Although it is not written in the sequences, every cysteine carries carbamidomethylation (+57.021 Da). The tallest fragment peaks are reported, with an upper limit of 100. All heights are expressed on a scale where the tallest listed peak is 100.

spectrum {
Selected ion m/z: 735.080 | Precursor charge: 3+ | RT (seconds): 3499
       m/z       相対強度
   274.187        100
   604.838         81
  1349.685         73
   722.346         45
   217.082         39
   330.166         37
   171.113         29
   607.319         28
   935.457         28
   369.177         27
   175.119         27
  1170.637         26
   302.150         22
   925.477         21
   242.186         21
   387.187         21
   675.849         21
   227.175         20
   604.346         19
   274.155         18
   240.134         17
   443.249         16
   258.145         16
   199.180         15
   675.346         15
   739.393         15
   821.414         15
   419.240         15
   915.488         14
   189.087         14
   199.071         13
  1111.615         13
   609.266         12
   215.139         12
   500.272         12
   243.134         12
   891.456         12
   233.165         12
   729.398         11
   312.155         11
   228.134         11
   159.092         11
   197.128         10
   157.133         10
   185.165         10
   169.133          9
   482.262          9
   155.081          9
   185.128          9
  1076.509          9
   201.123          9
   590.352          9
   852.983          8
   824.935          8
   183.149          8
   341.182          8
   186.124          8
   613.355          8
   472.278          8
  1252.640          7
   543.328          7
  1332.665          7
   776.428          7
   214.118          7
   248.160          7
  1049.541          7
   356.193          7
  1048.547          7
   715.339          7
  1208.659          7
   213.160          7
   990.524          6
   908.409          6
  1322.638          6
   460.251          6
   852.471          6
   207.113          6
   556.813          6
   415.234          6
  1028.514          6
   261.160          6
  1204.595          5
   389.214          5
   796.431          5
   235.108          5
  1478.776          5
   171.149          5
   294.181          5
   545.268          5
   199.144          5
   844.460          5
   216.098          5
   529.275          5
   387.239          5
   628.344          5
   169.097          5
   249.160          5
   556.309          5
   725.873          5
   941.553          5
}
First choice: GISEIILKPGFINVDFADVR
P(correct): 0.99
Not ruled out: none in contention
Formula: C102H163N25O29 | Calculated mass: 2202.2049 Da | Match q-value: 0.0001 | Species: Coprothermobacter proteolyticus | Residues the ladder does not order: G1-I2, G10-F11
Peak identities: {"y2": 274.187, "y12": 1349.685, "y6": 722.346, "internal ISE": 330.166, "b2": 171.113, "y5": 607.319, "y8": 935.457, "b4-H2O": 369.177, "y1": 175.119, "internal PGF": 302.150, "b4": 387.187, "y12^2 iso1": 675.849, "b3-H2O": 240.134, "internal ISEI": 443.249, "b3": 258.145, "y12^2": 675.346, "y13^2": 739.393, "y7": 821.414, "b5": 500.272, "precursor-NH3^3": 729.398, "internal ISE-H2O": 312.155, "b5-H2O": 482.262, "b6": 613.355, "a5": 472.278, "y11": 1252.640, "y12-NH3": 1332.665, "y9": 1048.547, "y4": 460.251, "y15^2": 852.471, "internal PGFI": 415.234, "y3": 389.214, "internal PGFIN": 529.275, "internal PGFINV": 628.344}

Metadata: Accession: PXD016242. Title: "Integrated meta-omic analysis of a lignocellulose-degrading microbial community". Recorded for this sample: organism: SEM1b microbial consortium (Ruminiclostridium thermocellum, Coprothermobacter proteolyticus, Methanothermobacter thermautotrophicus and others); material: cells from culture; medium: spruce cellulose medium; time: 23 h. Proteins were cut into peptides with trypsin. Measured on Q Exactive (HCD).